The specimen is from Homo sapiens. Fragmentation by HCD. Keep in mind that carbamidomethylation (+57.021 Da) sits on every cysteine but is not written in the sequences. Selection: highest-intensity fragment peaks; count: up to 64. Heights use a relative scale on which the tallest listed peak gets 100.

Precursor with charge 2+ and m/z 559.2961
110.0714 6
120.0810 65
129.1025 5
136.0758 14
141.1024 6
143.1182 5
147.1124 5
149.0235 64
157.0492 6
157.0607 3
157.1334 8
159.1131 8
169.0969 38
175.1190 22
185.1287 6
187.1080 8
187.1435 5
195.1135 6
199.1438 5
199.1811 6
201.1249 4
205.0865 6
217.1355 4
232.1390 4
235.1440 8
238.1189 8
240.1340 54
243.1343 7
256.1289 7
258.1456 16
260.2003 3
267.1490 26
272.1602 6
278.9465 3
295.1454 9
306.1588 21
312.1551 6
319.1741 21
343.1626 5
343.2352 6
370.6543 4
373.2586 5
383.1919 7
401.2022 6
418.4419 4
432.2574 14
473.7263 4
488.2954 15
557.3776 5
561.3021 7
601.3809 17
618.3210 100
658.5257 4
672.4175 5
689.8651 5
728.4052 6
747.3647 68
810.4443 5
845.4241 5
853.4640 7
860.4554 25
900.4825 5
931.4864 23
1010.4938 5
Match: VSALEGELSGR - 99%
PTMs: none
Calculated mass: 1116.5775 Da
Precursor error: +0.1 ppm
Share of listed intensity explained: 52%
Bond coverage: 9 of 10
Protein: KN motif and ankyrin repeat domain-containing protein 4 (KANK4, Q5T7N3)
Protein positions: 349-359
Protein's organism: Homo sapiens
Measured neutral mass: 1116.578 Da
Residues the ladder does not order: V1-S2
Fragment assignments: {"y1": 175.1190, "y2": 232.1390, "y3": 319.1741, "y4": 432.2574, "y5": 561.3021, "y6": 618.3210, "y7": 747.3647, "y8": 860.4554, "y9": 931.4864, "b2": 187.1080, "b3": 258.1456, "b2-H2O": 169.0969, "b3-H2O": 240.1340, "a2": 159.1131, "internal AL-CO": 157.1334, "internal AL": 185.1287, "internal LS": 201.1249, "internal LE": 243.1343, "internal SAL": 272.1602, "internal SALE": 401.2022}